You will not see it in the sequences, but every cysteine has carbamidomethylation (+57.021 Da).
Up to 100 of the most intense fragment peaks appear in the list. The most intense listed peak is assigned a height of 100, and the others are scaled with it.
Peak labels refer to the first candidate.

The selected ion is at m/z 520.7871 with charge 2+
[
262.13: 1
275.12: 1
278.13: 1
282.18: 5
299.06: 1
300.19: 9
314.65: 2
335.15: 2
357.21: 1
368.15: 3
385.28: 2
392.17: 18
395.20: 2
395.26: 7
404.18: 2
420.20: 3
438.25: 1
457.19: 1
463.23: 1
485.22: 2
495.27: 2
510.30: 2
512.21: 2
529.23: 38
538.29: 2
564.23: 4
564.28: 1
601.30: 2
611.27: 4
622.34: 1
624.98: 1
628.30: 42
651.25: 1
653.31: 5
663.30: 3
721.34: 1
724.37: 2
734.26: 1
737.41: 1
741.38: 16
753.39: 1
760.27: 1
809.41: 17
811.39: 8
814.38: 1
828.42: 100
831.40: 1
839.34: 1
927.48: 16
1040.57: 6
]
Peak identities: 282.18 = b(3)-18; 300.19 = b(3); 314.65 = y(5)^2; 335.15 = y(2); 392.17 = y(3); 395.26 = b(4)-18; 512.21 = y(4)-17; 529.23 = y(4); 611.27 = y(5)-17; 628.30 = y(5); 724.37 = y(6)-17; 741.38 = y(6); 811.39 = y(7)-17; 828.42 = y(7); 927.48 = y(8); 1040.57 = precursor
Top candidate: LVSIVHGCR
Reliability: 0.99
Modified residues: only the fixed ones
Calculated monoisotopic mass: 1039.5597 Da
Mass error: -0.0 ppm
Explained intensity: 79%
Backbone bonds with an ion: 7 of 8
Protein match: Extended synaptotagmin-1 (ESYT1, Q9BSJ8)
Protein positions: 988-996
Measured neutral mass: 1039.560 Da
Order not fixed by the main ion series: C8-R9

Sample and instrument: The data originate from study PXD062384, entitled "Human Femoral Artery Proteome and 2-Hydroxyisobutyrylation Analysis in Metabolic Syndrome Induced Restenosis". Origin (species): Homo sapiens. The peptides come from proteins digested with trypsin. Measured on timsTOF Pro. Multiply charged fragments may be listed at their singly charged m/z, since the data were charge-deconvoluted.